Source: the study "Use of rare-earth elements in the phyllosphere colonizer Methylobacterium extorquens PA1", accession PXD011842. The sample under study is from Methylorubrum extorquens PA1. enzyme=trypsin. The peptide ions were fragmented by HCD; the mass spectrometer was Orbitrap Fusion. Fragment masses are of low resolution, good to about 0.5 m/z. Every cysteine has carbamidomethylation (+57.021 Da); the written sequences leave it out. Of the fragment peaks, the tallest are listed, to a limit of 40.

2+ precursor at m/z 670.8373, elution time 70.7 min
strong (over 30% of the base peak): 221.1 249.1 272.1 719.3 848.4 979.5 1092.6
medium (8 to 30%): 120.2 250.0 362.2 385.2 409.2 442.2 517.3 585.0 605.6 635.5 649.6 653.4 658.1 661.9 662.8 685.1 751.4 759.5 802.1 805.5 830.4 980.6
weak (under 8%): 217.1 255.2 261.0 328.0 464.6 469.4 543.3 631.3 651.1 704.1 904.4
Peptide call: TFLMENYGLPR [0.99]
PTMs: none
Elemental formula: C61H93N15O17S
Calculated mass: 1339.6595 Da
Mass error: +0.4 ppm
Share of listed intensity explained: 68%
Bonds covered: 7 of 10
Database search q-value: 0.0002
Measured neutral mass: 1339.660 Da
Ions assigned:
ion	m/z
immonium F	120.2
a2	221.1
b2	249.1
y2-NH3	255.2
y2	272.1
b3	362.2
y3	385.2
y4	442.2
p-H2O 2+	661.9
p-NH3 2+	662.8
y6	719.3
y7-H2O	830.4
y7	848.4
y8	979.5
y8 isotope	980.6
y9	1092.6